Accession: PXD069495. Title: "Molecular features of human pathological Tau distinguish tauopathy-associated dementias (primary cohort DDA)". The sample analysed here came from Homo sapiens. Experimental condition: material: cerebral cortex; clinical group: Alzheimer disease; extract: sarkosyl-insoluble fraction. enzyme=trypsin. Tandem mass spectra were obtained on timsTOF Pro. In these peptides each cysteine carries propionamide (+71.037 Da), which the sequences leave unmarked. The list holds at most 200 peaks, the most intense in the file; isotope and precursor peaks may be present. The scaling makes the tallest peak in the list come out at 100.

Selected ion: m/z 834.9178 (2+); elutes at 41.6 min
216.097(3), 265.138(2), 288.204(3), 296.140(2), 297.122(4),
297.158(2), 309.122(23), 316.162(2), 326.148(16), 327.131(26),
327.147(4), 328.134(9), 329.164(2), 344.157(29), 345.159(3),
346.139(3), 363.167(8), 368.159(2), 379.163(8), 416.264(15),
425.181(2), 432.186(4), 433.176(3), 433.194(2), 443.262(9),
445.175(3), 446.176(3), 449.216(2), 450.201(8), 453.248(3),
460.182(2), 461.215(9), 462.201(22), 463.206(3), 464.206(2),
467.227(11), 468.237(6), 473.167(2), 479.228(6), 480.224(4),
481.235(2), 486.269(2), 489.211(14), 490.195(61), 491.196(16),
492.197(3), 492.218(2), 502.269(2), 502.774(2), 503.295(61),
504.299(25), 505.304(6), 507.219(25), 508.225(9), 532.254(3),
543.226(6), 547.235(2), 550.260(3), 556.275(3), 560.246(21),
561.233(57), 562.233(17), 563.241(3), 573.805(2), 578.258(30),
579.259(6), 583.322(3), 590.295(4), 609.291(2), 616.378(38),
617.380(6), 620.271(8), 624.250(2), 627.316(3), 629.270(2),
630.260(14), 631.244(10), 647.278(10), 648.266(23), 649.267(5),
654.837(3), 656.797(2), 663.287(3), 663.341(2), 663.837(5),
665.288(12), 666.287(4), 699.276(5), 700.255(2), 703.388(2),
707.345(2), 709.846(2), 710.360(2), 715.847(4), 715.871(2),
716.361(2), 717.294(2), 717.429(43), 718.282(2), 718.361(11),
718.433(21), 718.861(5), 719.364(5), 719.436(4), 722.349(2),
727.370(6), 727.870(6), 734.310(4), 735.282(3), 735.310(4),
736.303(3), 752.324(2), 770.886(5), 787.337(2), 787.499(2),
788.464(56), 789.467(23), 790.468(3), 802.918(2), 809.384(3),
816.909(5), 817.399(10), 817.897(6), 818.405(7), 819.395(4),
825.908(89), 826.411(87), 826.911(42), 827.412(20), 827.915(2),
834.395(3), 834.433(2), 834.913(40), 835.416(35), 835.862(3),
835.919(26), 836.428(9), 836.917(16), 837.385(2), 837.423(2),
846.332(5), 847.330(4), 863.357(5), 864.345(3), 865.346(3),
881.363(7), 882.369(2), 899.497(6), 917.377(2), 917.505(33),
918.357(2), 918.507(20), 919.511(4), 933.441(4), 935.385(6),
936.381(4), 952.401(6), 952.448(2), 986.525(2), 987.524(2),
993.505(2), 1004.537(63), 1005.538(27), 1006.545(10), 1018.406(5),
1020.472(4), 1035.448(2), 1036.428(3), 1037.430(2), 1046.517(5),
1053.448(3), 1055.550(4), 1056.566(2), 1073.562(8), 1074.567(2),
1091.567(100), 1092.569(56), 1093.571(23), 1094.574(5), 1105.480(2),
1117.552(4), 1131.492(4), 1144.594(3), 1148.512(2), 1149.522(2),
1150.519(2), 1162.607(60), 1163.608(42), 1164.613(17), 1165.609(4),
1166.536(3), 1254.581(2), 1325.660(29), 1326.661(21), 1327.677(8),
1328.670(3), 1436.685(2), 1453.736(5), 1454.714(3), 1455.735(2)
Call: QSQYASSEATISQLR
Estimated probability: 0.99
Theoretical neutral mass: 1667.8115 Da
Explained intensity: 81%
Bonds covered: 13 of 14
Source protein: Early endosome antigen 1 (EEA1, Q15075)
Location: 259-273
Observed mass: 1667.821 Da
Termini: one end was not made by the enzyme
Annotated peaks:
216.097 → b2+
288.204 → y2+
316.162 → a3+
326.148 → b3-H2O+
327.131 → b3-NH3+
328.134 → b3-NH3+ isotope
344.157 → b3+
345.159 → b3+ isotope
363.167 → int QYA
379.163 → int SQY
416.264 → y3+
450.201 → int SQYA
479.228 → a4+
486.269 → y4-NH3+
489.211 → b4-H2O+
490.195 → b4-NH3+
491.196 → b4-NH3+ isotope
492.197 → b4-NH3+ 2nd isotope
503.295 → y4+
504.299 → y4+ isotope
505.304 → y4+ 2nd isotope
507.219 → b4+
508.225 → b4+ isotope
550.260 → a5+
560.246 → b5-H2O+
561.233 → b5-NH3+
562.233 → b5-NH3+ isotope
563.241 → b5-NH3+ 2nd isotope
578.258 → b5+
579.259 → b5+ isotope
616.378 → y5+
617.380 → y5+ isotope
647.278 → b6-H2O+
648.266 → b6-NH3+
649.267 → b6-NH3+ isotope
663.341 → y12++
665.288 → b6+
666.287 → b6+ isotope
717.429 → y6+
718.361 → y13-H2O++
718.433 → y6+ isotope
718.861 → y13-H2O++ isotope
719.364 → y13-H2O++ 2nd isotope
719.436 → y6+ 2nd isotope
727.370 → y13++
727.870 → y13++ isotope
734.310 → b7-H2O+
752.324 → b7+
770.886 → y14++
788.464 → y7+
789.467 → y7+ isotope
790.468 → y7+ 2nd isotope
825.908 → precursor-H2O++
826.411 → precursor-H2O++ isotope
826.911 → precursor-H2O++ 2nd isotope
827.412 → precursor-H2O++ 3rd isotope
834.913 → precursor++
835.416 → precursor++ isotope
835.919 → precursor++ 2nd isotope
836.428 → precursor++ 3rd isotope
863.357 → b8-H2O+
864.345 → b8-NH3+
865.346 → b8-NH3+ isotope
881.363 → b8+
882.369 → b8+ isotope
899.497 → y8-H2O+
917.505 → y8+
918.507 → y8+ isotope
919.511 → y8+ 2nd isotope
935.385 → b9-NH3+
936.381 → b9-NH3+ isotope
952.401 → b9+
986.525 → y9-H2O+
987.524 → y9-H2O+ isotope
1004.537 → y9+
1005.538 → y9+ isotope
1006.545 → y9+ 2nd isotope
1035.448 → b10-H2O+
1036.428 → b10-NH3+
1037.430 → b10-NH3+ isotope
1053.448 → b10+
1073.562 → y10-H2O+
1074.567 → y10-H2O+ isotope
1091.567 → y10+
1092.569 → y10+ isotope
1093.571 → y10+ 2nd isotope
1094.574 → y10+ 3rd isotope
1144.594 → y11-H2O+
1148.512 → b11-H2O+
1149.522 → b11-H2O+ isotope
1150.519 → b11-H2O+ 2nd isotope
1162.607 → y11+
1163.608 → y11+ isotope
1164.613 → y11+ 2nd isotope
1165.609 → y11+ 3rd isotope
1166.536 → b11+
1325.660 → y12+
1326.661 → y12+ isotope
1436.685 → y13-NH3+
1453.736 → y13+